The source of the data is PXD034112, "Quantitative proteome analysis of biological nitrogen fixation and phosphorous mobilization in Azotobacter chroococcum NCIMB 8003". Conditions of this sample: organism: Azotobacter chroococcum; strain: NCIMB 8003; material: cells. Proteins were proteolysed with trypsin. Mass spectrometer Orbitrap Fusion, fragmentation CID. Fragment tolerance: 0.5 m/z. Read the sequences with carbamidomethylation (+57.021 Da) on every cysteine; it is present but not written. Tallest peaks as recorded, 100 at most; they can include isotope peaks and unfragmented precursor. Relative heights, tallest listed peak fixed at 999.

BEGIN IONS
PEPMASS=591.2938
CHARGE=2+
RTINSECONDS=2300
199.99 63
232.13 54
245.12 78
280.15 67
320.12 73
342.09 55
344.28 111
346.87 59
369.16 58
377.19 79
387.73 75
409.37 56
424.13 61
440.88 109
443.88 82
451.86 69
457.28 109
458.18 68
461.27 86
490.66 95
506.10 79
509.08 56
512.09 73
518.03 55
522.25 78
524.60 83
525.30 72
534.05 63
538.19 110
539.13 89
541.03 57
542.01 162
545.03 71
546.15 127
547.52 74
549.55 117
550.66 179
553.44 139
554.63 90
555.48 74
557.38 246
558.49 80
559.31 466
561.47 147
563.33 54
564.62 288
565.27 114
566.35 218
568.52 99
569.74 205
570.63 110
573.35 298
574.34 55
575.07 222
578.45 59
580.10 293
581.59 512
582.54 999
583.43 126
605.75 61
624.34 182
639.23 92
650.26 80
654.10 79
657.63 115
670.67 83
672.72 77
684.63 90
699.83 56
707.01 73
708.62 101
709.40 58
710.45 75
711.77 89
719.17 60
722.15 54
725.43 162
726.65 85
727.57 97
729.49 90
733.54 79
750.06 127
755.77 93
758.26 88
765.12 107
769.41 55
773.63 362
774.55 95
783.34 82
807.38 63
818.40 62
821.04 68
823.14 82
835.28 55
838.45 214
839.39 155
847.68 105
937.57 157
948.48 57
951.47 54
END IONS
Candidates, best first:
1. M[Oxidation]PVLTYNDGR (prob. 99%)
Modifications: oxidation on M1
Molecular formula: C50H80N14O17S
Monoisotopic mass: 1180.5547 Da
Precursor mass error: +15.5 ppm
Cleavages seen: 6 of 9
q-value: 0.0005
Peak identities:
232.13 y2+
245.12 b2+
344.28 b3+
457.28 b4+
461.27 y4+
582.54 precursor-H2O++
624.34 y5+
725.43 y6+
818.40 b7-NH3+
838.45 y7+
937.57 y8+